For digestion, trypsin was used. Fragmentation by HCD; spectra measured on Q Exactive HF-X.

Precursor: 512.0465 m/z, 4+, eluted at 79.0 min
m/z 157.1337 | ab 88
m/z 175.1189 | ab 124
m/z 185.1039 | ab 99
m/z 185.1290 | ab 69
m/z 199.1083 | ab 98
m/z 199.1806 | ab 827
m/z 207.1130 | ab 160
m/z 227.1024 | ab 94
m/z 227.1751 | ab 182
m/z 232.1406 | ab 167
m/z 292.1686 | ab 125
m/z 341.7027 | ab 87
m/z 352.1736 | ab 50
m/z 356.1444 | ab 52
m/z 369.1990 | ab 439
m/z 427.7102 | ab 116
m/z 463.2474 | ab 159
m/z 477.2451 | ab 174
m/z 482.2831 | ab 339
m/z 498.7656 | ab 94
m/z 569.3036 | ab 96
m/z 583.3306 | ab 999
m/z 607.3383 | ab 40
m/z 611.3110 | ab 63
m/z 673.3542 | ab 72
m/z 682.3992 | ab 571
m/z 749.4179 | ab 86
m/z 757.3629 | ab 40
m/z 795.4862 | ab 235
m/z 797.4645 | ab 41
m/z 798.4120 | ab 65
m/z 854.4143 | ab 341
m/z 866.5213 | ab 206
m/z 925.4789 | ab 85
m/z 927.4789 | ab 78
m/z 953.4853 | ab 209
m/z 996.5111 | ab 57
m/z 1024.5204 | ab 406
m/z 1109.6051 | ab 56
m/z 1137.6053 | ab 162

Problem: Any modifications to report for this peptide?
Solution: Modifications to report: none.

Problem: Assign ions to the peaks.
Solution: y1 +R (175.12) | y2 +G (232.14) | y3 +H (369.20) | y3++ (185.10) | y4 +L (482.28) | y5 +T (583.33) | y5++ (292.17) | y6 +V (682.40) | y6++ (341.70) | y7 +L (795.49) | y8 +A (866.52) | b2 +LL (227.18) | y3-NH3 (352.17) | a2 (199.18) | internal AL-CO (157.13) | internal AL (185.13) | internal PE-CO (199.11) | internal PE (227.10) | internal PELRD (611.31)

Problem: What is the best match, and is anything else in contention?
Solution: LLPELRDWGVALVTLHGR
Assignment confidence: confident, 99%

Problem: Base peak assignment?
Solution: Ion y5 is the peak at m/z 583.3306: the last 5 residues (TLHGR), charge 1+.